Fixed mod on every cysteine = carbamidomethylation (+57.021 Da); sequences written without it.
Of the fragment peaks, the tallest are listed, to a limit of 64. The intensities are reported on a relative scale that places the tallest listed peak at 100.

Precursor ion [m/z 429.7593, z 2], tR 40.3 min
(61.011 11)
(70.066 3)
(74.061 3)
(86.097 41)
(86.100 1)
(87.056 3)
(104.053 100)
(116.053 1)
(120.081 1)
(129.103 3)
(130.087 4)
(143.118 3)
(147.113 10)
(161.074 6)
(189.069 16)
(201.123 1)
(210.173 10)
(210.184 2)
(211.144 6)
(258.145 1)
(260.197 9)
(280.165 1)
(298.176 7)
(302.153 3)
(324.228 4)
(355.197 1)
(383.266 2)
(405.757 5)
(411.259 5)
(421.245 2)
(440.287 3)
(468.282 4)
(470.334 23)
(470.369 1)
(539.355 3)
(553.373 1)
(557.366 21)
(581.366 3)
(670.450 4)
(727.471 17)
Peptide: MGISPLIK
Estimated confidence: secure
Other possibilities: none in contention
Mods: none | Formula: C39H71N9O10S | Calculated monoisotopic mass: 857.5045 Da | Precursor mass error: -0.5 ppm | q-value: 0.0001 | Protein: Ribonuclease E (rne, P72656) | Precursor neutral mass: 857.504 Da | Residues whose order the peaks leave open: P5-L6
Assignments: P immonium at 70.066, L/I immonium at 86.097, M immonium at 104.053, y1-H2O at 129.103, y1-NH3 at 130.087, y1 at 147.113, a2 at 161.074, b2 at 189.069, int(IS) at 201.123, int(PL) at 211.144, int(GIS) at 258.145, y2 at 260.197, int(ISP-H2O) at 280.165, int(ISP) at 298.176, b3 at 302.153, int(PLI) at 324.228, int(GISP) at 355.197, int(ISPL) at 411.259, parent-NH3^2+ at 421.245, y4 at 470.334, y5-H2O at 539.355, y5 at 557.366, y6 at 670.450, y7 at 727.471

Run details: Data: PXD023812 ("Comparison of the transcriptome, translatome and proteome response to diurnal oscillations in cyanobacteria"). Sample from Synechocystis sp. PCC 6803 substr. GT-I. The sample: strain: PCC 6803 substrain GT-I; material: cells; medium: BG-11; setting: turbidostat photobioreactor, artificial day-night light regime, 7% CO2. Peptides were generated by digestion with trypsin. MS2 spectra: HCD, acquired on Q Exactive HF.